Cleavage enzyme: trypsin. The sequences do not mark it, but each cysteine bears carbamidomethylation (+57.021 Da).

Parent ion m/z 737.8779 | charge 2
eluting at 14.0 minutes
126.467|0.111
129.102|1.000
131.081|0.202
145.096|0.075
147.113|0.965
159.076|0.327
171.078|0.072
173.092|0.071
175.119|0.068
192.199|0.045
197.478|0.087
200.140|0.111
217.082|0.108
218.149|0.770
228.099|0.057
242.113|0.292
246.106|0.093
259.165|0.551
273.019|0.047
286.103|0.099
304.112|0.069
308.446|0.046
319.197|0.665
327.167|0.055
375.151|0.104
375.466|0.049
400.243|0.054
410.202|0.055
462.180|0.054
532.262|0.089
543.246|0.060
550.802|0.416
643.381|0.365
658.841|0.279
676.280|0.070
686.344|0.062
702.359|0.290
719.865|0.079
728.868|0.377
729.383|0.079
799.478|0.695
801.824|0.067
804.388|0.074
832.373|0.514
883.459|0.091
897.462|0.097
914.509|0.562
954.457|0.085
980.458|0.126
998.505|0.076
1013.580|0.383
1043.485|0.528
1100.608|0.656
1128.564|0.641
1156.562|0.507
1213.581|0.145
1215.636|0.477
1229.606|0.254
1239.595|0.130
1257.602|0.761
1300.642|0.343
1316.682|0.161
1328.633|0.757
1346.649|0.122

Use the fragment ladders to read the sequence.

Charge 2+ and m/z 737.8779 put the neutral mass of the precursor at 1473.741 Da.

For the y series, read from the C-terminus and start from water plus a proton (19.018):
y1 147.113: +128.095 = K
y2 218.149: +71.036 = A
y3 319.197: +101.048 = T
y? 643.381: +324.184 = a gap (residues unknown)
y? 799.478: +156.097 = R
y? 914.509: +115.031 = D
y? 1013.580: +99.071 = V
y? 1100.608: +87.028 = S
y? 1215.636: +115.028 = D
y? 1316.682: +101.046 = T
MH+ - last y ion: 158.07 = a gap that may be A + S, or G + T (this step gives no order)

b series read N-terminus first; origin at a proton (1.007):
b2 159.076: +158.069 = a gap that may be A + S, or G + T (this step gives no order)
b4 375.151: +216.075 = a gap that may be D + T, or E + S (this step gives no order)
b5 462.180: +87.029 = S
b7 676.280: +214.100 = a gap that may be D + V (this step gives no order)
b8 832.373: +156.093 = R
b10 1043.485: +211.112 = a gap that may be N + P (this step gives no order)
b11 1156.562: +113.077 = L/I
b12 1257.602: +101.040 = T
b13 1328.633: +71.031 = A
What remains between the final b ion and the whole peptide (MH+, less water)? 128.10 = K

Result: <158.069>TDSVDR<211.112>LTAK, incomplete where a mass is shown. Leu and Ile weigh the same, so both are written L.

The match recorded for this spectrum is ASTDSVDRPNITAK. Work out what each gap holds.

158.069 = AS (calculated 158.069)
211.112 = PN (calculated 211.096)
The whole peptide comes to 1473.742 Da, against 1473.741 measured.

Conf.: 99%
Fragment assignments: y1-18 at 129.102, a2 at 131.081, TA-28 internal at 145.096, y1 at 147.113, b2 at 159.076, TA internal at 173.092, y2-18 at 200.140, TD internal at 217.082, y2 at 218.149, b3-18 at 242.113, STD-18 internal at 286.103, STD internal at 304.112, y3 at 319.197, b4 at 375.151, y7(2+) at 400.243, b5 at 462.180, b6-18 at 543.246, y10(2+) at 550.802, y6 at 643.381, y12(2+) at 658.841, b7 at 676.280, y13(2+) at 702.359, precursor-18(2+) at 728.868, y7 at 799.478, a8 at 804.388, b8 at 832.373, y8-17 at 897.462, y8 at 914.509, y9 at 1013.580, b10 at 1043.485, y10 at 1100.608, a11 at 1128.564, b11 at 1156.562, y11 at 1215.636, a12 at 1229.606, b12-18 at 1239.595, b12 at 1257.602, a13 at 1300.642, y12 at 1316.682, b13 at 1328.633